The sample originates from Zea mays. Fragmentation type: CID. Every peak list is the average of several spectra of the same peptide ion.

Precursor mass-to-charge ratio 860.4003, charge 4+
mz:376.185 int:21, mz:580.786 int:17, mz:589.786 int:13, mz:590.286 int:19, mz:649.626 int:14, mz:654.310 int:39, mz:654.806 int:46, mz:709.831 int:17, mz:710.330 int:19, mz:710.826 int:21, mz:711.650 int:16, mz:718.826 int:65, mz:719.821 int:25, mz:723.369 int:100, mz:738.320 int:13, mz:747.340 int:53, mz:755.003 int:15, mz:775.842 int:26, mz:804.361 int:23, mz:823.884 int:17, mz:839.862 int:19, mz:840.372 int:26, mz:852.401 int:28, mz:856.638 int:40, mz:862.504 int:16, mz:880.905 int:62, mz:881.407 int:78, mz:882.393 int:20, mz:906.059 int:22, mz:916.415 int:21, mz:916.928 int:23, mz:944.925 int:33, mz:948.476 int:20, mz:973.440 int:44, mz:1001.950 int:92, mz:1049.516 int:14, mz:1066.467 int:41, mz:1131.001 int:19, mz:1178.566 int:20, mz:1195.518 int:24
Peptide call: GRPPTDVPGATEEEGGGAGGDLEGVRPYPEN[+0.9840]GSGR 90%
PTMs: deamidation on N31 | Molecular formula: C142H220N44O56 | Matched intensity: 88% | Bond coverage: 14 of 34 | Order not fixed by the main ion series: G1-V7, P8-A10, D21-L22, E23-N31, G32-R35
Annotated peaks:
* 376.185 = y4
* 580.786 = b12-H2O++
* 589.786 = b12++
* 590.286 = b12++ 13C
* 654.310 = b13++
* 654.806 = b13++ 13C
* 709.831 = y13++
* 710.330 = b14-NH3++
* 710.826 = b14-NH3++ 13C
* 718.826 = b14++
* 723.369 = b7
* 738.320 = b15-H2O++
* 747.340 = b15++
* 775.842 = b16++
* 804.361 = b17++
* 823.884 = y15++
* 839.862 = b18++
* 840.372 = b18++ 13C
* 852.401 = y16++
* 880.905 = y17++
* 881.407 = y17++ 13C
* 906.059 = y28+++
* 916.415 = y18++
* 916.928 = y18++ 13C
* 944.925 = y19++
* 948.476 = b10
* 973.440 = y20++
* 1001.950 = y21++
* 1049.516 = b11
* 1066.467 = y22++
* 1131.001 = y23++
* 1178.566 = b12
* 1195.518 = y24++